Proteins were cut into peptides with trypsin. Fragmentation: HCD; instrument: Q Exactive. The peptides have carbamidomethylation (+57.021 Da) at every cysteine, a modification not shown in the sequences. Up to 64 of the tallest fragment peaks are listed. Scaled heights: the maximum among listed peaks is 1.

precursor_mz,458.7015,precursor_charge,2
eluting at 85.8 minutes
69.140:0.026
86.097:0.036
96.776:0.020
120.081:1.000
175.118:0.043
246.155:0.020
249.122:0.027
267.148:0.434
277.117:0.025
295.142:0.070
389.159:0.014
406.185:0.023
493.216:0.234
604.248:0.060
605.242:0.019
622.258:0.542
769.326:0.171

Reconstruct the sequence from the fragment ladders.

A neutral mass of 915.388 Da follows from the precursor at m/z 458.7015 with charge 2+.

Stepping through the y ions from the C-terminus, beginning from water plus a proton (19.018):
y1 175.118: +156.100 = R
y2 246.155: +71.037 = A
y3 406.185: +160.030 = C(+57.02)
y4 493.216: +87.031 = S
y5 622.258: +129.042 = E
y6 769.326: +147.068 = F
The last y ion falls 147.07 short of MH+, which corresponds to F

matched_peptide = FFESCAR; calculated_mass = 915.391 Da.

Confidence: 0.99
Peak labels: 120.081: immonium F; 622.258: y5; 267.148: a2; 493.216: y4; 769.326: y6; 295.142: b2; 604.248: y5-H2O; 175.118: y1; 249.122: int. FE-CO; 277.117: int. FE; 406.185: y3; 246.155: y2; 389.159: y3-NH3